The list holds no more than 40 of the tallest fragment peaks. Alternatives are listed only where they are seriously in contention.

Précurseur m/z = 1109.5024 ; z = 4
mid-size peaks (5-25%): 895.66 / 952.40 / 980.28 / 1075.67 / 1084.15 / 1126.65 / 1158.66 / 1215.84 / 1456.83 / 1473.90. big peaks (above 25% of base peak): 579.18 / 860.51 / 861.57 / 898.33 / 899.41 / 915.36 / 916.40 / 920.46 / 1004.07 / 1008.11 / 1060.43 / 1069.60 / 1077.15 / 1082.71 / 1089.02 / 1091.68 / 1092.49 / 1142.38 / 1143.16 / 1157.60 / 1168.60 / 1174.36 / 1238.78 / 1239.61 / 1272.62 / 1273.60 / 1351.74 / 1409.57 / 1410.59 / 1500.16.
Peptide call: YNMDNYNPPQTAPIQEEFPSGPEITEAEDPTVEEENALR
Certainty: 0.60
Close rivals: -
Fragment annotation: 1142.38 is y21++, 898.33 is b7-NH3, 915.36 is b7, 860.51 is y7, 1157.60 is y10, 1409.57 is b12, 1272.62 is y11, 1410.59 is b12 isotope, 916.40 is b7 isotope, 899.41 is b7-NH3 isotope, 861.57 is y7 isotope, 1077.15 is b18++, 1060.43 is y9, 1273.60 is y11 isotope, 1158.66 is y10 isotope, 1215.84 is y22++

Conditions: Source organism: Magallana gigas. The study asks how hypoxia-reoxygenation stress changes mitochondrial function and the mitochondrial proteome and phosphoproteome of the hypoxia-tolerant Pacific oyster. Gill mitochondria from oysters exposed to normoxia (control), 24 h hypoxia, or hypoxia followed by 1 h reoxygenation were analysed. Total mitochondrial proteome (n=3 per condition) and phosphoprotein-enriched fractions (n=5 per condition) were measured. The sample: material: gill mitochondria; extract: phosphoprotein-enriched mitochondrial proteins. enzyme=trypsin. MS2 resolution: low (0.5 m/z tolerance).